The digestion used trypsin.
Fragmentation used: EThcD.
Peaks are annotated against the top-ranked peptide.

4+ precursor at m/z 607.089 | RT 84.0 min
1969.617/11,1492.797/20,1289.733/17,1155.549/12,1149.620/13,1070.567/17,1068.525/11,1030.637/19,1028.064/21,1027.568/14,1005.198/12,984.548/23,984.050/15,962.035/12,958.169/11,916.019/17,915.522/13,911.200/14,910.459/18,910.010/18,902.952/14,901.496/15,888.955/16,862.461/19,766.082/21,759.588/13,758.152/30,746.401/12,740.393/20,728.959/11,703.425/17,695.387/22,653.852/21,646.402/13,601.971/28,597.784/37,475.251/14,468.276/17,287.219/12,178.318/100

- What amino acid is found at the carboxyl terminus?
  Lysine, symbol K.

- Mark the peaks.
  [(468.28, "z8^2"), (862.46, "z15^2"), (1070.57, "z19^2"), (287.22, "c2"), (646.40, "c5"), (703.43, "c6"), (1030.64, "c9"), (1289.73, "c11"), (746.40, "c13^2"), (915.52, "c16^2"), (984.05, "c17^2"), (1027.57, "c18^2"), (766.08, "c20^3"), (916.02, "c16^2 M+1"), (984.55, "c17^2 M+1"), (1028.06, "c18^2 M+1")]

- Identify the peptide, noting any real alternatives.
  LRVPYGTLLC(cam)VSDKPLHSEIK [secure, 99%]

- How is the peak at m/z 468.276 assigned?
  You are looking at z8^2 at m/z 468.276, which corresponds to the last 8 residues (KPLHSEIK), charge 2+.

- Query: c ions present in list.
  c2, c5, c6, c9, c11, c13, c16, c17, c18 and c20.